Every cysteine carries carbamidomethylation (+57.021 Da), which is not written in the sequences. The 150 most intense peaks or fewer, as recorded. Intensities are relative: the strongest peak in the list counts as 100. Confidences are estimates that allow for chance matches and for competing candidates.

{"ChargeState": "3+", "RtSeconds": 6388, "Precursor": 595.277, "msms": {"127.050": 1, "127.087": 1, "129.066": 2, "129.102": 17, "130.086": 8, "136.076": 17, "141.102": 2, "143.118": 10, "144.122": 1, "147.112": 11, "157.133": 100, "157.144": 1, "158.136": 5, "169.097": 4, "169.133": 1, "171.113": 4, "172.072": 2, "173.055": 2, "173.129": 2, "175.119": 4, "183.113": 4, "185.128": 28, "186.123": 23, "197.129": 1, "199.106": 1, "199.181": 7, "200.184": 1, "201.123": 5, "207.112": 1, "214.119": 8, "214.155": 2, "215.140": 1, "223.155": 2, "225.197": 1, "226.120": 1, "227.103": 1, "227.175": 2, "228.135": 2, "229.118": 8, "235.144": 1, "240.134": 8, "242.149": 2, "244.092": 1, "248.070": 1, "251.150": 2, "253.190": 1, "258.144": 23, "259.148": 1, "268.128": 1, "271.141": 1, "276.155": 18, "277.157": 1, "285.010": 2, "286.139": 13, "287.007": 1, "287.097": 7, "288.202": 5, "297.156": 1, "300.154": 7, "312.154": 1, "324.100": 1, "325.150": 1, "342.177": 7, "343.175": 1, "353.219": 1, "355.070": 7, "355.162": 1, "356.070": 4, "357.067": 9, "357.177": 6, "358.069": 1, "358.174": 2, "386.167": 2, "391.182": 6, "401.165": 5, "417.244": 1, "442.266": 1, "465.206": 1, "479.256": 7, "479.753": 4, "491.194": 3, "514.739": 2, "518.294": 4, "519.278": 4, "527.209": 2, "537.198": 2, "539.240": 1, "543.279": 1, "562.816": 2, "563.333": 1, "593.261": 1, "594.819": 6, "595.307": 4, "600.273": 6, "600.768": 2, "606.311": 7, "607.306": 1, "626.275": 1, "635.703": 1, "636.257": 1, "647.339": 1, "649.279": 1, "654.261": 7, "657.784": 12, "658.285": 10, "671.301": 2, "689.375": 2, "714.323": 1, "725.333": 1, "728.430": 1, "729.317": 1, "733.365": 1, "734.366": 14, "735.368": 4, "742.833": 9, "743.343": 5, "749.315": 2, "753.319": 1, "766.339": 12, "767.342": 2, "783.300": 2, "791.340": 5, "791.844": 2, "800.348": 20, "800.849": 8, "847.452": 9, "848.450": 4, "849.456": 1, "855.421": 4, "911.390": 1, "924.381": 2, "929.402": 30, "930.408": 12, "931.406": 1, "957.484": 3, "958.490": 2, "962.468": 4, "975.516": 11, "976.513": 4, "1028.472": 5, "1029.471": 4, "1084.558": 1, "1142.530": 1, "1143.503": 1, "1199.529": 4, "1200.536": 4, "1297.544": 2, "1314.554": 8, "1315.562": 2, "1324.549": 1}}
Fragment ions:
* 129.102 = y(1)-H2O
* 130.086 = y(1)-NH3
* 136.076 = imm. Y
* 143.118 = internal-GI-CO
* 144.122 = internal-GI-CO isotope
* 147.112 = y(1)
* 157.133 = a(2)
* 158.136 = a(2) isotope
* 171.113 = internal-GI
* 172.072 = internal-GN
* 173.055 = internal-DG
* 185.128 = b(2)
* 186.123 = internal-NV-CO
* 201.123 = internal-LD-CO
* 214.119 = internal-NV
* 229.118 = internal-LD
* 248.070 = internal-CS
* 258.144 = y(2)-H2O
* 259.148 = y(2)-H2O isotope
* 271.141 = internal-GNV
* 276.155 = y(2)
* 277.157 = y(2) isotope
* 286.139 = internal-LDG
* 287.097 = internal-DGN
* 300.154 = b(3)
* 324.100 = internal-YC
* 357.177 = b(4)
* 386.167 = internal-DGNV
* 391.182 = y(3)
* 401.165 = internal-DGID
* 465.206 = y(7)^2+
* 491.194 = internal-CSKD
* 514.739 = y(8)^2+
* 519.278 = y(4)
* 600.273 = y(10)^2+
* 606.311 = y(5)
* 649.279 = y(11)-NH3^2+
* 657.784 = y(11)^2+
* 658.285 = y(11)^2+ isotope
* 714.323 = y(12)^2+
* 742.833 = y(13)^2+
* 749.315 = y(6)-NH3
* 766.339 = y(6)
* 767.342 = y(6) isotope
* 791.340 = y(14)-H2O^2+
* 791.844 = y(14)-H2O^2+ isotope
* 800.348 = y(14)^2+
* 800.849 = y(14)^2+ isotope
* 855.421 = b(9)
* 911.390 = y(7)-H2O
* 929.402 = y(7)
* 930.408 = y(7) isotope
* 931.406 = y(7) 2nd isotope
* 1028.472 = y(8)
* 1029.471 = y(8) isotope
* 1199.529 = y(10)
* 1200.536 = y(10) isotope
* 1297.544 = y(11)-NH3
* 1314.554 = y(11)
* 1315.562 = y(11) isotope
Proposed peptides:
- ALDGIDGNVYCSKDEK [99%]
Modifications: only the fixed ones; Chemical formula: C74H118N20O29S; Calculated monoisotopic mass: 1782.8094 Da; Backbone bonds with an ion: 13 of 15; Neutral mass: 1782.809 Da; Order not shown by the fragments: A1-L2, G7-N8

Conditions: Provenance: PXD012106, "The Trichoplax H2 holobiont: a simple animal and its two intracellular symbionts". Sampled organism(s): Trichoplax sp. H2. Recorded for this sample: material: whole animals. The proteins underwent trypsin digestion. Peptides were fragmented with HCD and the spectra were recorded on Q Exactive.